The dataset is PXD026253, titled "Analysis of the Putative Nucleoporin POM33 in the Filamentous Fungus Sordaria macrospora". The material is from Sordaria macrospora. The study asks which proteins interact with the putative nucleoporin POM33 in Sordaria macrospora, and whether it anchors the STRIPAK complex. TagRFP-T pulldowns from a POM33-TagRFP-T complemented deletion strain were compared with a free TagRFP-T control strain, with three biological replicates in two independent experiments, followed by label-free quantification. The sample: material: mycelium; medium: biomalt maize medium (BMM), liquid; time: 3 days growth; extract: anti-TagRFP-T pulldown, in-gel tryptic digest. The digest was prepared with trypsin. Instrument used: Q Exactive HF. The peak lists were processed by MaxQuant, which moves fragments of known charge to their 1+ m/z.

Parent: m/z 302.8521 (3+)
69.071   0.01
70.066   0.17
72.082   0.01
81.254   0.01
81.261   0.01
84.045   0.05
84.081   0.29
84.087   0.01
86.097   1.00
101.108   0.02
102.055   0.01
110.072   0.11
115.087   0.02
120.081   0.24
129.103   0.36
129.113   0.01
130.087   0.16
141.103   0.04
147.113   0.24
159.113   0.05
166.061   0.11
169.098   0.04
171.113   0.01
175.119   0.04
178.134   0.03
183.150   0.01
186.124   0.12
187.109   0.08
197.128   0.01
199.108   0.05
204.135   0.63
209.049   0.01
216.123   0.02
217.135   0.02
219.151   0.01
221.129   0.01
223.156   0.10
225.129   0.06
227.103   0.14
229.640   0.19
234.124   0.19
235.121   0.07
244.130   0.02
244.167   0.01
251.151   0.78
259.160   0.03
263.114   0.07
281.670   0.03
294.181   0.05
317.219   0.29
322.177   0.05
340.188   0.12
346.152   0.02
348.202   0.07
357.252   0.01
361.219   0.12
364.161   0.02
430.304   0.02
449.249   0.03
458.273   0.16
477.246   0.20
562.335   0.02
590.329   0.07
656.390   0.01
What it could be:
1. LHPELLGK [99%]
Calculated mass: 905.5335 Da; Mass error: +1.1 ppm; Explained intensity: 77%; Protein match: Fructose-bisphosphate aldolase (SMACR_08213, A0A8S8ZDL3); Species: Sordaria macrospora
Ion assignments:
70.066  imm. P
84.045  imm. E-H2O
84.081  imm. K-NH3
86.097  imm. L/I
101.108  imm. K
102.055  imm. E
110.072  imm. H
129.103  y1-H2O
130.087  y1-NH3
147.113  y1
159.113  y3^2+
171.113  int. LG
186.124  y2-H2O
187.109  y2-NH3
199.108  int. PE-CO
204.135  y2
223.156  a2
227.103  int. PE
235.121  int. HP
251.151  b2
317.219  y3
322.177  int. PEL-H2O
340.188  int. PEL
346.152  int. HPE-H2O
348.202  b3
364.161  int. HPE
430.304  y4
449.249  a4
477.246  b4
562.335  a5
590.329  b5